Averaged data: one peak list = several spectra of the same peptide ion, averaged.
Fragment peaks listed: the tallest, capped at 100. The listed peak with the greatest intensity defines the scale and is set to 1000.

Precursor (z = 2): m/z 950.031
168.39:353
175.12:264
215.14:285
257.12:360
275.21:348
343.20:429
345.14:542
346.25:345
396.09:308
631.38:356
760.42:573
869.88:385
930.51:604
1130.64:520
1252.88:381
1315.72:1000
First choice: TLQQLNASIAVEGLDAKK (near certain)
Modifications: none | Elemental formula: C82H143N23O28 | Share of listed intensity explained: 68% | Bond coverage: 9 of 17 | Order not fixed by the main ion series: T1-L2, Q4-L5, N6-A7, S8-I9, A10-V11, G13-D15
Peak labels:
| m/z | ion |
|---|---|
| 1315.72 | y(13)+ |
| 930.51 | y(9)+ |
| 760.42 | y(7)+ |
| 1130.64 | y(11)+ |
| 343.20 | b(3)+ |
| 257.12 | int(QQ) |
| 631.38 | y(6)+ |
| 275.21 | y(2)+ |
| 346.25 | y(3)+ |
| 215.14 | b(2)+ |

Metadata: Sample: Escherichia coli. Precursor fragmentation: HCD.